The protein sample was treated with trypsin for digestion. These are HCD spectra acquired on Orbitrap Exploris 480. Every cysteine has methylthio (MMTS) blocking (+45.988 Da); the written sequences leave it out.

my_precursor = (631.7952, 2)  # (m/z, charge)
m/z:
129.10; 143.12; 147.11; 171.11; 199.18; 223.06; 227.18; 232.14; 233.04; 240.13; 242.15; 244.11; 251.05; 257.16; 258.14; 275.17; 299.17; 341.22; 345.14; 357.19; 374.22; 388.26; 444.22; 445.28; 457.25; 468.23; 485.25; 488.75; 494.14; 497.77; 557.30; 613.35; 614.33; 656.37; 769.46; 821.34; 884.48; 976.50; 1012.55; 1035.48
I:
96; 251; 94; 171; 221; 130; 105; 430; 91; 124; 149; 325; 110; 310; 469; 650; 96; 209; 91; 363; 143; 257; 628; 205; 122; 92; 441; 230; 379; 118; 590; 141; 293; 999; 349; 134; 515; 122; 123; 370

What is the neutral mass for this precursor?
The value is 1261.576 Da, the product of (m/z − 1.00728) and 2.

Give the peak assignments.
232.14 → y2 +GR
444.22 → y4 +PD
557.30 → y5 +L
656.37 → y6 +V
769.46 → y7 +I
884.48 → y8 +D
1012.55 → y9 +Q
251.05 → b2 +CT
494.14 → b4 +QD
497.77 → y9-18(2+)
233.04 → b2-18
223.06 → a2
345.14 → int. TQD

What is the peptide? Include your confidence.
CTQDIVLPDGR [0.99]

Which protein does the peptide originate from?
Cytochrome P450 4F4 (Cyp4f4, P51869), residues 402 to 412 (not unique: other genes encoding it, 3).